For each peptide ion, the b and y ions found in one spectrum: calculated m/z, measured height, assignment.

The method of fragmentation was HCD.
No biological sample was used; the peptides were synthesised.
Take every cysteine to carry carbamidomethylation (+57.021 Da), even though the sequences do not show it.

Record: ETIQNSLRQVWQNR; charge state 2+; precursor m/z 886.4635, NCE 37
	175.119 = 100 = y1
	231.098 = 56 = b2
	289.162 = 27 = y2
	344.182 = 9 = b3
	417.220 = 34 = y3
	472.240 = 4 = b4
	493.768 = 7 = y7++
	535.783 = 6 = b9++
	550.310 = 11 = y8++
	585.317 = 3 = b10++
	586.283 = 27 = b5
	593.826 = 16 = y9++
	603.300 = 81 = y4
	650.847 = 8 = y10++
	673.315 = 4 = b6
	678.357 = 2 = b11++
	702.368 = 37 = y5
	714.876 = 11 = y11++
	771.418 = 12 = y12++
	821.942 = 58 = y13++
	830.427 = 62 = y6
	942.500 = 24 = b8
	1070.559 = 16 = b9
	1169.627 = 77 = b10
	1186.644 = 3 = y9
	1355.707 = 21 = b11
	1483.765 = 9 = b12
	1597.808 = 12 = b13

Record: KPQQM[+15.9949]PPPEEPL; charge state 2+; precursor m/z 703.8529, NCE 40
	132.102 = 6 = y1
	226.155 = 5 = b2
	229.155 = 100 = y2
	354.214 = 2 = b3
	358.197 = 1 = y3
	363.684 = 3 = b6++
	412.210 = 3 = b7++
	460.737 = 1 = b8++
	482.272 = 4 = b4
	584.293 = 1 = y5
	629.308 = 16 = b5
	681.345 = 4 = y6
	726.360 = 2 = b6
	778.398 = 1 = y7
	823.413 = 1 = b7
	920.466 = 1 = b8
	1049.508 = 1 = b9
	1178.551 = 2 = b10

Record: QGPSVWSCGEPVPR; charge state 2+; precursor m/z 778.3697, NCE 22
	175.119 = 6 = y1
	186.087 = 7 = b2
	272.172 = 90 = y2
	283.140 = 6 = b3
	370.172 = 6 = b4
	468.293 = 86 = y4
	469.241 = 24 = b5
	544.253 = 3 = y9++
	593.787 = 2 = y10++
	597.336 = 8 = y5
	637.303 = 7 = y11++
	654.357 = 25 = y6
	685.830 = 14 = y12++
	742.352 = 6 = b7
	814.388 = 24 = y7
	901.420 = 77 = y8
	1087.499 = 100 = y9
	1186.567 = 6 = y10
	1284.568 = 2 = b12

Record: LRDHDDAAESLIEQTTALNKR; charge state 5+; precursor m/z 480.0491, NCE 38
	175.119 = 22 = y1
	213.107 = 1 = b5+++
	261.643 = 3 = b4++
	265.674 = 2 = y4++
	270.192 = 2 = b2
	301.193 = 6 = y5++
	303.214 = 7 = y2
	319.156 = 11 = b5++
	351.716 = 8 = y6++
	376.670 = 87 = b6++
	385.219 = 4 = b3
	402.240 = 10 = y7++
	412.188 = 100 = b7++
	417.257 = 23 = y3
	447.707 = 52 = b8++
	466.270 = 5 = y8++
	512.228 = 32 = b9++
	522.278 = 13 = b4
	530.341 = 28 = y4
	530.791 = 9 = y9++
	555.744 = 25 = b10++
	587.333 = 5 = y10++
	601.378 = 32 = y5
	612.286 = 2 = b11++
	637.305 = 7 = b5
	702.426 = 28 = y6
	752.332 = 19 = b6
	803.473 = 30 = y7
	823.369 = 13 = b7
	894.406 = 11 = b8
	931.532 = 5 = y8
	1023.449 = 4 = b9
	1060.575 = 2 = y9
	1110.481 = 4 = b10
	1223.565 = 1 = b11

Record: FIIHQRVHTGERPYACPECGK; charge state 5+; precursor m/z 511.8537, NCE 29
	147.113 = 18 = y1
	204.134 = 16 = y2
	261.160 = 24 = b2
	295.634 = 41 = y5++
	364.165 = 52 = y3
	375.649 = 3 = y6++
	493.208 = 16 = y4
	516.299 = 8 = b8++
	578.978 = 19 = b14+++
	590.260 = 89 = y5
	602.657 = 100 = b15+++
	619.276 = 6 = y10++
	656.000 = 51 = b16+++
	682.320 = 36 = y17+++
	688.351 = 6 = b17+++
	712.308 = 8 = y12++
	728.006 = 23 = y18+++
	762.832 = 6 = y13++

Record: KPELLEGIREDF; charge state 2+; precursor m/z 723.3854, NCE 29
	166.086 = 6 = y1
	226.155 = 57 = b2
	281.113 = 3 = y2
	355.198 = 22 = b3
	468.282 = 28 = b4
	489.748 = 2 = y8++
	518.811 = 7 = b9++
	566.257 = 18 = y4
	581.366 = 25 = b5
	583.332 = 9 = b10++
	640.846 = 85 = b11++
	659.338 = 100 = y11++
	679.341 = 7 = y5
	710.408 = 23 = b6
	736.362 = 67 = y6
	767.430 = 6 = b7
	865.405 = 74 = y7
	880.514 = 10 = b8
	978.489 = 66 = y8
	1091.573 = 53 = y9
	1220.616 = 56 = y10
	1317.668 = 83 = y11

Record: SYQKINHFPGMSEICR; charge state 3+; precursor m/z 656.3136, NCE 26
	175.119 = 2 = y1
	251.103 = 9 = b2
	379.161 = 4 = b3
	436.225 = 26 = b7++
	448.234 = 1 = y3
	475.215 = 61 = y8++
	509.759 = 33 = b8++
	548.749 = 10 = y9++
	558.285 = 1 = b9++
	577.276 = 1 = y4
	620.340 = 2 = b5
	652.316 = 2 = b11++
	664.308 = 9 = y5
	674.300 = 5 = y11++
	730.842 = 6 = y12++
	734.383 = 1 = b6
	794.890 = 10 = y13++
	852.370 = 11 = y7
	858.919 = 8 = y14++
	871.442 = 19 = b7
	949.423 = 100 = y8
	1018.510 = 22 = b8
	1096.491 = 5 = y9

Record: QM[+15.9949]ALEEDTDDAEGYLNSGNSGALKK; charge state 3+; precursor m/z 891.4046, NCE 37
	147.113 = 25 = y1
	275.208 = 40 = y2
	276.101 = 47 = b2
	347.138 = 25 = b3
	388.292 = 22 = y3
	459.329 = 15 = y4
	460.222 = 20 = b4
	516.350 = 30 = y5
	544.807 = 7 = y11++
	589.265 = 25 = b5
	603.382 = 31 = y6
	717.425 = 13 = y7
	718.308 = 9 = b6
	774.447 = 50 = y8
	833.335 = 20 = b7
	861.479 = 65 = y9
	975.522 = 100 = y10
	1088.606 = 82 = y11
	1164.436 = 13 = b10
	1251.669 = 21 = y12
	1308.691 = 45 = y13
	1437.733 = 14 = y14
	1508.770 = 8 = y15
	1623.797 = 10 = y16

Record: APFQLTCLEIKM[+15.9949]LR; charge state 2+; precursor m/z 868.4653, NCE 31
	169.097 = 63 = b2
	175.119 = 22 = y1
	288.203 = 12 = y2
	316.166 = 32 = b3
	435.238 = 21 = y3
	444.224 = 80 = b4
	539.791 = 2 = y8++
	557.308 = 39 = b5
	563.333 = 31 = y4
	590.315 = 7 = y9++
	646.857 = 9 = y10++
	658.356 = 11 = b6
	676.417 = 29 = y5
	710.886 = 25 = y11++
	784.420 = 27 = y12++
	805.460 = 38 = y6
	818.387 = 5 = b7
	832.947 = 53 = y13++
	918.544 = 24 = y7
	931.471 = 7 = b8
	1060.513 = 11 = b9
	1078.575 = 46 = y8
	1173.597 = 7 = b10
	1179.622 = 100 = y9
	1292.707 = 46 = y10
	1301.692 = 2 = b11
	1420.765 = 17 = y11
	1448.728 = 2 = b12
	1561.812 = 2 = b13
	1567.833 = 17 = y12

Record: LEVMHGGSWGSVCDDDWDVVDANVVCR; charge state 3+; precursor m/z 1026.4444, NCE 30
	175.119 = 18 = y1
	243.134 = 6 = b2
	335.150 = 9 = y2
	434.218 = 23 = y3
	533.286 = 6 = y4
	610.302 = 6 = b5
	647.329 = 29 = y5
	718.366 = 63 = y6
	724.345 = 10 = b7
	811.377 = 19 = b8
	833.393 = 100 = y7
	932.462 = 92 = y8
	1031.530 = 45 = y9
	1141.510 = 11 = b11
	1146.557 = 42 = y10
	1240.578 = 20 = b12

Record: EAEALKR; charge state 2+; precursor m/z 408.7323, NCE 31
	175.119 = 74 = y1
	201.087 = 14 = b2
	244.171 = 31 = y4++
	303.214 = 59 = y2
	344.211 = 33 = y6++
	416.298 = 76 = y3
	487.335 = 100 = y4
	616.378 = 79 = y5
	687.415 = 16 = y6